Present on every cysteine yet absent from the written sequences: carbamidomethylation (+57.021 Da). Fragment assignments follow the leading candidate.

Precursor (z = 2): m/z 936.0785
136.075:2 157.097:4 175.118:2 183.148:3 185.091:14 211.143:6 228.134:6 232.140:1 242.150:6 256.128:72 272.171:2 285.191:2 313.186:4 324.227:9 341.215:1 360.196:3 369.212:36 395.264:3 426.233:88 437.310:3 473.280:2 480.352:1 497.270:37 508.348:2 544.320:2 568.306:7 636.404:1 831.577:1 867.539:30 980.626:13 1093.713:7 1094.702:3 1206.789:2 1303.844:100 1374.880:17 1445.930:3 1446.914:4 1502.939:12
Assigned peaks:
- 175.118: y1
- 232.140: y2
- 360.196: y4
- 473.280: y5
- 544.320: y6
- 867.539: y9
- 980.626: y10
- 1093.713: y11
- 1206.789: y12
- 1303.844: y13
- 1374.880: y14
- 1502.939: y16
- 185.091: b2
- 256.128: b3
- 369.212: b4
- 426.233: b5
- 497.270: b6
- 568.306: b7
- 157.097: a2
- 228.134: a3
- 341.215: a4
- 183.148: internal PL-28
- 211.143: internal PL
- 242.150: internal ALG
- 313.186: internal ALGA
- 324.227: internal PLL
- 395.264: internal APLL
- 437.310: internal PLLL
- 508.348: internal PLLAL
Sequences that fit:
1) (+27.99)-GVALGAAPLLLPLLALGAGR (0.90)
Theoretical neutral mass: 1870.1404 Da
Precursor mass error: +1.1 ppm
Matched intensity: 96%

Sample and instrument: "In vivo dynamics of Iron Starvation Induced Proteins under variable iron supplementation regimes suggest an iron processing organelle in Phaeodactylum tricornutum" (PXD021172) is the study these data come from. The biological material was derived from Phaeodactylum tricornutum. Experimental condition: material: cells. The enzyme used for digestion was trypsin. Note that the instrument was Q Exactive Plus.